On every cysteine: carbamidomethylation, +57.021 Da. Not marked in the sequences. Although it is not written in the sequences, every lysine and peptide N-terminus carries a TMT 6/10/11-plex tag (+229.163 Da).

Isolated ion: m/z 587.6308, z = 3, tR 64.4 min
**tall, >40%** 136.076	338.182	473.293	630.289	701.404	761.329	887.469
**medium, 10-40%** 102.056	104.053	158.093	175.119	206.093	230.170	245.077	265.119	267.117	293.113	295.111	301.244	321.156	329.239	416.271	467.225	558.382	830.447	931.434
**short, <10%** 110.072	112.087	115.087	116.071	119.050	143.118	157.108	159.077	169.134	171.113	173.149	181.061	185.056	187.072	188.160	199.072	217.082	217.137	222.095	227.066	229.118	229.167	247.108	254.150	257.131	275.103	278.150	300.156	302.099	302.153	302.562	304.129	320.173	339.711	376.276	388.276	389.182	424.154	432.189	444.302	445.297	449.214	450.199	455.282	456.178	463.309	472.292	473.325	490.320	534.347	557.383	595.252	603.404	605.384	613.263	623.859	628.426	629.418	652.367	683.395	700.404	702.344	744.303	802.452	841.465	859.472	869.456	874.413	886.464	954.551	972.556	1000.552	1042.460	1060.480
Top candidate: VSGLDEGLMYEYR
Posterior probability: 0.99
Other contenders: none close
PTMs: only the fixed ones
Elemental formula: C75[13C]4H122N17[15N]O25S
Calculated mass: 1759.8654 Da
Precursor error: +2.9 ppm
Cleavages seen: 11 of 12
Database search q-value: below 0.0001
Residues whose order the peaks leave open: L4-D5
Marked peaks: Imm-E 102.056 | Imm-M 104.053 | Imm-R-NH3 112.087 | Imm-Y 136.076 | int(GL-CO) 143.118 | y1-H2O 157.108 | y1-NH3 158.093 | int(EG-CO) 159.077 | int(GL) 171.113 | y1 175.119 | int(EG) 187.072 | int(DE-CO) 217.082 | int(DE-H2O) 227.066 | int(LD) 229.118 | cleaved tag 230.170 | int(DE) 245.077 | int(YE-CO) 265.119 | int(MY-CO) 267.117 | int(YE-H2O) 275.103 | int(YE) 293.113 | int(MY) 295.111 | int(EGL) 300.156 | a1 301.244 | int(DEG) 302.099 | int(GLM) 302.153 | y2-H2O 320.173 | y2-NH3 321.156 | b1 329.239 | y2 338.182 | a2 388.276 | b2 416.271 | int(MYE) 424.154 | a3 445.297 | y3-H2O 449.214 | y3-NH3 450.199 | b3-H2O 455.282 | int(YEY) 456.178 | y3 467.225 | b3 473.293 | y4-NH3 613.263 | y4 630.289 | b5-H2O 683.395 | b5 701.404 | y5-NH3 744.303 | y5 761.329 | a6 802.452 | b6 830.447 | a7 859.472 | b7-H2O 869.456 | y6 874.413 | b7 887.469 | y7 931.434 | a8 972.556 | b8 1000.552 | y8-H2O 1042.460 | y8 1060.480
Probably co-isolated: TLLASEEAIAASK (3+, m/z 588.02): y1 376.276 | b2 444.302 | y2 463.309 | y3 534.347 | b3 557.383 | y4 605.384 | b4 628.426

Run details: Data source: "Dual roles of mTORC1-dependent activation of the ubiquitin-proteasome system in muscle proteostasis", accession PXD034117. The sample was prepared from Mus musculus. Recorded for this sample: material: skeletal muscle. Digestion was done with trypsin. Run on Q Exactive HF.